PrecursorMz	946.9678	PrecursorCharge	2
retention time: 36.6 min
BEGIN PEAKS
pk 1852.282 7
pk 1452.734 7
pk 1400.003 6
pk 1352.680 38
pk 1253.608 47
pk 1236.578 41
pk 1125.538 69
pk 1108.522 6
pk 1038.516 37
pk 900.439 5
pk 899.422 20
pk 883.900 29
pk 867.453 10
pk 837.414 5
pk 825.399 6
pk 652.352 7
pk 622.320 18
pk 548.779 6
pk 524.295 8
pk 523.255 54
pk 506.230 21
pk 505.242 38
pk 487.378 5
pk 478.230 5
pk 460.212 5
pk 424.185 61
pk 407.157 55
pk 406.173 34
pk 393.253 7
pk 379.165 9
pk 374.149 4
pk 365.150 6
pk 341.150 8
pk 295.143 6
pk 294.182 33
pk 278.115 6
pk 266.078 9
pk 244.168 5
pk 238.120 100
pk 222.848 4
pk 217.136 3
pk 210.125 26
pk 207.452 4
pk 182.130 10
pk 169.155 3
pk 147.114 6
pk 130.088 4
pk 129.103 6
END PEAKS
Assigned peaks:
* 129.103 = y1-H2O
* 130.088 = y1-NH3
* 147.114 = y1
* 238.120 = b2-H2O
* 294.182 = y2
* 295.143 = b3-H2O
* 374.149 = NQM internal
* 393.253 = y3
* 424.185 = b4-H2O
* 523.255 = b5-H2O
* 524.295 = y4
* 622.320 = b6-H2O
* 652.352 = y5
* 837.414 = b8-H2O
* 867.453 = y7
* 1038.516 = y9
* 1108.522 = y10-NH3
* 1125.538 = y10
* 1236.578 = y11-NH3
* 1253.608 = y11
* 1352.680 = y12
Candidates, best first:
#1 (+42.01)-VNGEVVQSGNTNQMVFK, probability 99%
Modified residues: acetylation on the N-terminus | Molecular formula: C80H129N23O28S | Intensity explained: 62% | Backbone bonds with an ion: 10 of 16 | Observed mass: 1891.921 Da | Order not fixed by the main ion series: V1-V5, G9-N10, T11-N12

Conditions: This one is from Homo sapiens. Proteins were proteolysed with trypsin. The fragmentation method was HCD.